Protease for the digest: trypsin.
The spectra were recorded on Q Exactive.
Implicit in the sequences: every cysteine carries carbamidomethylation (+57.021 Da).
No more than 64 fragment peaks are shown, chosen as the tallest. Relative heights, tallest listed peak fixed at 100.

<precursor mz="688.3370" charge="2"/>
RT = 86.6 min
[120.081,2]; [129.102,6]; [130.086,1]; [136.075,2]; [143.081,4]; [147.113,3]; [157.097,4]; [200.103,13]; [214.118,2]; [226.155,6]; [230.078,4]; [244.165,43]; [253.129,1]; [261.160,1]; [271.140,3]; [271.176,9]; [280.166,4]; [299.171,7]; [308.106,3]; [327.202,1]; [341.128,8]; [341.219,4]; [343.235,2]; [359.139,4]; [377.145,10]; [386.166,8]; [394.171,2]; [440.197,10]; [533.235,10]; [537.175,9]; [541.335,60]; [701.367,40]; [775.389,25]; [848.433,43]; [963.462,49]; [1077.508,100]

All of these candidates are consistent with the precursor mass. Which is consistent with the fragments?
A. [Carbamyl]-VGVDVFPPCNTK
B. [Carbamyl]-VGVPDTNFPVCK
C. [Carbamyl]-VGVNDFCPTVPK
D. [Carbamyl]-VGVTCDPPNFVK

C ([Carbamyl]-VGVNDFCPTVPK).

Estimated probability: 85%
Fragment matches: {"imm. F": 120.081, "y1-18": 129.102, "y1-17": 130.086, "b1": 143.081, "y1": 147.113, "internal-GV": 157.097, "b2": 200.103, "internal-VN": 214.118, "y2-18": 226.155, "internal-ND": 230.078, "y2": 244.165, "internal-GVN": 271.140, "a3": 271.176, "b3": 299.171, "internal-FC": 308.106, "internal-CPT-18": 341.128, "y3": 343.235, "internal-CPT": 359.139, "internal-NDF": 377.145, "internal-GVND": 386.166, "internal-NDFC": 537.175, "y5": 541.335, "y6": 701.367, "y7": 848.433, "y8": 963.462, "y9": 1077.508}